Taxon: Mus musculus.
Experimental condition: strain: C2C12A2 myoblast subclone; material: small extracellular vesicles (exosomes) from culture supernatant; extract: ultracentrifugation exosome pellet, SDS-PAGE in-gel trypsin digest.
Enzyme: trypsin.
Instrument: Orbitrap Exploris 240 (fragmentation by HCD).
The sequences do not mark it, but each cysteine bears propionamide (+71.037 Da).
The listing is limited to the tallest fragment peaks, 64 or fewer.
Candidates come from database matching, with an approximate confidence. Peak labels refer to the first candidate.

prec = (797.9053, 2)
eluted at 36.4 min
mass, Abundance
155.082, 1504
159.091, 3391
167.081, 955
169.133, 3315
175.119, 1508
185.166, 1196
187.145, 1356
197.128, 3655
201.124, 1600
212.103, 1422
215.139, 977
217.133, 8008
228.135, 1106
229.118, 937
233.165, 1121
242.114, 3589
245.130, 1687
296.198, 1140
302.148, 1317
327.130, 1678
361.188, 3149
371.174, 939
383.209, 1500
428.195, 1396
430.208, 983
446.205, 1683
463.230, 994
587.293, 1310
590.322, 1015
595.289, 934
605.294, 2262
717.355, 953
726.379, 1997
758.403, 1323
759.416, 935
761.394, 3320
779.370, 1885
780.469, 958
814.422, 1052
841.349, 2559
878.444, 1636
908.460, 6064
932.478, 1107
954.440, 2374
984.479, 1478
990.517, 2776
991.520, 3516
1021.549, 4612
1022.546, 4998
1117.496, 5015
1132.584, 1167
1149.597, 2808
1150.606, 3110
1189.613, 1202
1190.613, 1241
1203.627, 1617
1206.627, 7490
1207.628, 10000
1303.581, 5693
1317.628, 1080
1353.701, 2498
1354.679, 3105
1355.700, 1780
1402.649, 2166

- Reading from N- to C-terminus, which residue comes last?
  Residue: leucine or isoleucine (L/I).

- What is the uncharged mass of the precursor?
  M = (m/z − 1.00728) × 2 = 1593.796 Da.

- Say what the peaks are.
  y5 605.294, y6 761.394, y7 908.460, y8 1021.549, y9 1149.597, y10 1206.627, y11 1353.701, b3 242.114, b5 446.205, b9 990.517, y9-NH3 1132.584, y10-NH3 1189.613, b4-H2O 371.174, b5-H2O 428.195, int. GPF 302.148, int. PDN 327.130, int. PFGQ 430.208, y8 isotope 1022.546, y9 isotope 1150.606, y10-NH3 isotope 1190.613, y10 isotope 1207.628

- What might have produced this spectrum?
  SGPFGQLFRPDNFI
Estimated probability: 98%

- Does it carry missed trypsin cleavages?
  It has none.

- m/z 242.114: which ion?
  At m/z 242.114 the ion is b3, which denotes the first 3 residues (SGP), charge 1+.

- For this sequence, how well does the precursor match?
  Calculated m/z: 797.9043; error: +1.3 ppm.